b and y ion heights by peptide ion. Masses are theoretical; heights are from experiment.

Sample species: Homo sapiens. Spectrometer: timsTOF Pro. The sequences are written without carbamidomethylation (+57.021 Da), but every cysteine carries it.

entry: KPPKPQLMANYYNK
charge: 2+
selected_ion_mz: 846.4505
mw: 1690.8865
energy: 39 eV
masses: [226.155, 261.156, 323.208, 424.219, 451.303, 548.355, 587.282, 676.414, 701.325, 772.362, 789.498, 920.539, 1016.487, 1241.598, 1431.745, 1466.746]
heights: [44, 71, 42, 41, 100, 9, 9, 8, 29, 16, 25, 18, 34, 47, 31, 33]
label: ["b2", "y2", "b3", "y3", "b4", "b5", "y4", "b6", "y5", "y6", "b7", "b8", "y8", "y10", "b12", "y12"]

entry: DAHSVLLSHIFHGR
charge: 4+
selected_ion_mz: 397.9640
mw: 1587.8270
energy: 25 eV
masses: [232.140, 324.130, 369.199, 383.709, 411.162, 427.225, 483.767, 510.231, 516.268, 623.315, 629.352, 737.407, 766.411, 853.443, 966.527]
heights: [9, 24, 59, 32, 25, 29, 33, 38, 60, 15, 100, 18, 18, 16, 7]
label: ["y2", "b3", "y3", "y6²⁺", "b4", "y7²⁺", "y8²⁺", "b5", "y4", "b6", "y5", "y13²⁺", "y6", "y7", "y8"]

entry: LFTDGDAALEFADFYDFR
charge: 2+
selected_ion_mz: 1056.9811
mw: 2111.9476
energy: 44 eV
masses: [261.160, 477.234, 600.278, 720.320, 747.346, 791.357, 862.373, 904.441, 933.410, 1080.479, 1209.521, 1322.605, 1579.706]
heights: [40, 49, 100, 23, 38, 51, 22, 92, 41, 45, 9, 48, 21]
label: ["b2", "b4", "y4", "b7", "y5", "b8", "y6", "b9", "y7", "y8", "y9", "y10", "y13"]

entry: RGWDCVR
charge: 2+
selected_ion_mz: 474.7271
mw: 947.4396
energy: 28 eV
masses: [274.187, 400.209, 434.218, 515.236, 549.245, 675.267, 735.324, 774.335, 792.346]
heights: [36, 36, 29, 100, 56, 39, 16, 26, 25]
label: ["y2", "b3", "y3", "b4", "y4", "b5", "y5", "b6", "y6"]

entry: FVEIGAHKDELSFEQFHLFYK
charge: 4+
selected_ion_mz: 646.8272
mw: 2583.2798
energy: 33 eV
masses: [229.126, 247.144, 310.176, 354.197, 376.187, 427.732, 457.245, 570.329, 620.322, 629.816, 663.838, 673.332, 707.388, 737.372, 754.388, 851.909, 854.456, 939.457, 982.515, 1048.515, 1064.529]
heights: [92, 54, 75, 100, 34, 42, 29, 68, 50, 43, 47, 41, 55, 47, 48, 48, 12, 32, 48, 48, 10]
label: ["y3²⁺", "b2", "y2", "y5²⁺", "b3", "y6²⁺", "y3", "y4", "b11²⁺", "y9²⁺", "b12²⁺", "y10²⁺", "y5", "b13²⁺", "b7", "y13²⁺", "y6", "b16²⁺", "y7", "y17²⁺", "b18²⁺"]

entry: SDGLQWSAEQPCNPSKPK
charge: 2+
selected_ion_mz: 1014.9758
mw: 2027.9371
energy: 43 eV
masses: [244.166, 459.293, 501.230, 556.345, 670.388, 687.310, 774.342, 927.472, 974.421, 1055.530, 1184.573, 1255.610, 1342.642, 1359.563, 1473.606]
heights: [39, 30, 47, 54, 28, 29, 100, 86, 66, 14, 53, 13, 47, 14, 29]
label: ["y2", "y4", "b5", "y5", "y6", "b6", "b7", "y8", "b9", "y9", "y10", "y11", "y12", "b12", "b13"]